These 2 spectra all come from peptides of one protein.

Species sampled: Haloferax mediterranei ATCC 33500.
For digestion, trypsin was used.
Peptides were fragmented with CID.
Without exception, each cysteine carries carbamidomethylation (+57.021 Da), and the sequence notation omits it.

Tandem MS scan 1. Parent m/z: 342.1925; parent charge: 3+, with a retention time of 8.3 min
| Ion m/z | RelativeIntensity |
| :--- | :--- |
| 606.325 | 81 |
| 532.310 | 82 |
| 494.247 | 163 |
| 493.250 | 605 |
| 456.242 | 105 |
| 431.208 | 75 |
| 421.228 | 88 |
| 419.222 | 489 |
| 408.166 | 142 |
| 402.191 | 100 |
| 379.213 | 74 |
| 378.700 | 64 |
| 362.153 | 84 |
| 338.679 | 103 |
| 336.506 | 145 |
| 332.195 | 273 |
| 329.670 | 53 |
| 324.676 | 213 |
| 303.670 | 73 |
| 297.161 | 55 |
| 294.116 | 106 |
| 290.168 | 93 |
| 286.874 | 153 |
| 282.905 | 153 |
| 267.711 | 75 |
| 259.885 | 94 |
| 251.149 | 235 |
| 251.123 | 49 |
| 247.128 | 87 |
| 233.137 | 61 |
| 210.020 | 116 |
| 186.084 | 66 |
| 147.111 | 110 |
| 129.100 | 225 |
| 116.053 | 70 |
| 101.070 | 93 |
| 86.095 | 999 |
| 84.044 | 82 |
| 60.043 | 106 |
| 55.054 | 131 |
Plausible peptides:
1) LHQNLSGQK: probable
Peak labels: 60.043 = imm S | 84.044 = imm Q-NH3 | 86.095 = imm L/I | 101.070 = imm Q | 129.100 = y1-H2O+ | 147.111 = y1+ | 233.137 = b2-H2O+ | 247.128 = b4++ | 251.149 = b2+ | 303.670 = b5++ | 332.195 = y3+ | 338.679 = b6-NH3++ | 378.700 = y7-H2O++ | 379.213 = b3+ | 402.191 = y4-NH3+ | 419.222 = y4+ | 431.208 = b8-NH3++ | 456.242 = y8++ | 493.250 = b4+ | 532.310 = y5+ | 606.325 = b5+

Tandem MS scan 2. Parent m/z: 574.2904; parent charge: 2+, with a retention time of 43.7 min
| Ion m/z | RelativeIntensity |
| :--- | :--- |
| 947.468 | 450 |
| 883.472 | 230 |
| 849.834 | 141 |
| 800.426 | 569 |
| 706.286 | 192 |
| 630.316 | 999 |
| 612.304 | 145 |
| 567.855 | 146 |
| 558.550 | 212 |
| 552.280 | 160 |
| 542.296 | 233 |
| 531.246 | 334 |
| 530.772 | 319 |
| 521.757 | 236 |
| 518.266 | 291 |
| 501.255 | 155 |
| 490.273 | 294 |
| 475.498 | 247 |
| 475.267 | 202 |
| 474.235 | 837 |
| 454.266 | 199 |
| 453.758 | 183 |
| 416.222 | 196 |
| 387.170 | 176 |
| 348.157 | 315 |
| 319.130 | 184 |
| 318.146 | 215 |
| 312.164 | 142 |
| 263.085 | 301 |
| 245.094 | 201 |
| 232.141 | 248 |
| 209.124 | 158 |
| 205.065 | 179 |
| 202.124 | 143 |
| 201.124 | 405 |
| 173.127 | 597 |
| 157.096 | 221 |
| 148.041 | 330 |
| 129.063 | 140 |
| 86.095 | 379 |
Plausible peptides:
1) SIM(+15.99)GLVDSPGR: secure
Peak labels: 86.095 = imm L/I | 173.127 = a2+ | 201.124 = b2+ | 205.065 = internal-M(+15.99)G | 232.141 = y2+ | 312.164 = y3-NH3+ | 318.146 = internal-IM(+15.99)G | 348.157 = b3+ | 387.170 = b4-H2O+ | 416.222 = y4+ | 454.266 = b5-CH4SO+ | 474.235 = y9++ | 490.273 = a5+ | 518.266 = b5+ | 530.772 = y10++ | 531.246 = y5+ | 542.296 = p-CH4SO++ | 612.304 = y6-H2O+ | 630.316 = y6+ | 800.426 = y8+ | 947.468 = y9+

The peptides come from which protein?
Nickel import system ATP-binding protein NikD (oppD2, I3R0P3).

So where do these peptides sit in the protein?
SIMGLVDSPGR (60-70), LHQNLSGQK (126-134).

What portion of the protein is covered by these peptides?
20 of its 350 residues (6%).